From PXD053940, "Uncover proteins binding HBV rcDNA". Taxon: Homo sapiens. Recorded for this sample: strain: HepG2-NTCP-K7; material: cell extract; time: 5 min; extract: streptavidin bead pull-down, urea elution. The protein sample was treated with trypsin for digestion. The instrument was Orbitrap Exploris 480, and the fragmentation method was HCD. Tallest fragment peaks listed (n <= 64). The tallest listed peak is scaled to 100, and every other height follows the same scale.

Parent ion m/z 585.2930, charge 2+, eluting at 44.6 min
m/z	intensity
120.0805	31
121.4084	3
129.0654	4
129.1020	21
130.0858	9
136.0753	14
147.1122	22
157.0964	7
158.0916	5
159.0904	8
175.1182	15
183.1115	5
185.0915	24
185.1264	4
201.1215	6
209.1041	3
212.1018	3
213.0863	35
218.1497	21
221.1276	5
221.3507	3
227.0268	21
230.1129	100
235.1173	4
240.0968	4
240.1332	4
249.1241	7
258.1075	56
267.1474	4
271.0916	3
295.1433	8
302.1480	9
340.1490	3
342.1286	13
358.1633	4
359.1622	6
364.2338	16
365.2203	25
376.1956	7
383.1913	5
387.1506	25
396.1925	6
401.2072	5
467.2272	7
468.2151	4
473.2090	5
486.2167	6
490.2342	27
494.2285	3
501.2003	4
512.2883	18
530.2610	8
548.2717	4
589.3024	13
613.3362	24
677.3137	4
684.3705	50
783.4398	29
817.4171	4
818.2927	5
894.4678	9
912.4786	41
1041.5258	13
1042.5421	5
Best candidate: [+57.0215]-AEEVATFFAK
Estimated confidence: likely
Measured neutral mass: 1168.571 Da
Assignments: 230.1129 = a2, 258.1075 = b2, 684.3705 = y6, 912.4786 = y8, 120.0805 = immonium F, 783.4398 = y7, 387.1506 = b3, 365.2203 = y3, 613.3362 = y5, 147.1122 = y1, 218.1497 = y2, 129.1020 = y1-18, 512.2883 = y4, 1041.5258 = y9, 894.4678 = y8-18, 130.0858 = y1-17, 295.1433 = internal FF, 249.1241 = internal TF, 467.2272 = internal ATFF, 396.1925 = internal TFF, 201.1215 = y2-17, 486.2167 = b4, 359.1622 = a3, 221.1276 = internal TF-28, 267.1474 = internal FF-28, 468.2151 = b4-18, 240.0968 = b2-18, 358.1633 = internal EEV, 129.0654 = b1, 340.1490 = internal EEV-18